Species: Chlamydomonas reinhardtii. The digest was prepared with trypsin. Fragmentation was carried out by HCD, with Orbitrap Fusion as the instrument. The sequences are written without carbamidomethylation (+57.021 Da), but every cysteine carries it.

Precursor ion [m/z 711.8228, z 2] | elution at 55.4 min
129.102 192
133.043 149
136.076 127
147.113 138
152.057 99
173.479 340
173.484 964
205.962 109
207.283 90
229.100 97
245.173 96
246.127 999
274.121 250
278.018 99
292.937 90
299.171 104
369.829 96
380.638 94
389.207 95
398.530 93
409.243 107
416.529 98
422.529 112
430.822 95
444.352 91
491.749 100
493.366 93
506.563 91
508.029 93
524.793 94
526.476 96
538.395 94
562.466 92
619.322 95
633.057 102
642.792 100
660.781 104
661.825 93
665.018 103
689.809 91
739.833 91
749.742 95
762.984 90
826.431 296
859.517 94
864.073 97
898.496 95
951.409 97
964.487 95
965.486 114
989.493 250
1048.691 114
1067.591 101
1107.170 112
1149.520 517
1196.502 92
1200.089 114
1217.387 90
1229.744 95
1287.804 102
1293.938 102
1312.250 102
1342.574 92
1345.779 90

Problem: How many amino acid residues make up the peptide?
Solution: It contains 11 residues.

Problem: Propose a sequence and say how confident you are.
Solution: CICYSTTQYVK
Confidence: 0.99

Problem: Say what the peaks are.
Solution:
ion	m/z
y1-18	129.102
a1	133.043
Imm-Y	136.076
y1	147.113
a2	246.127
b2	274.121
y3	409.243
y7	826.431
y8	989.493
y9	1149.520

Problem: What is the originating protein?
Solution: Putative D-lactate dehydrogenase (CHLRE_07g324550v5, B0LUZ5), residues 80 to 90.

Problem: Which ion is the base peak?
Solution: It is a2 at m/z 246.127: the first 2 residues (CI), charge 1+, minus CO.

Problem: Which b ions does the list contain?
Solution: b2.

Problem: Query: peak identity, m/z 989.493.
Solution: The m/z 989.493 peak is y8, meaning the last 8 residues (YSTTQYVK), charge 1+.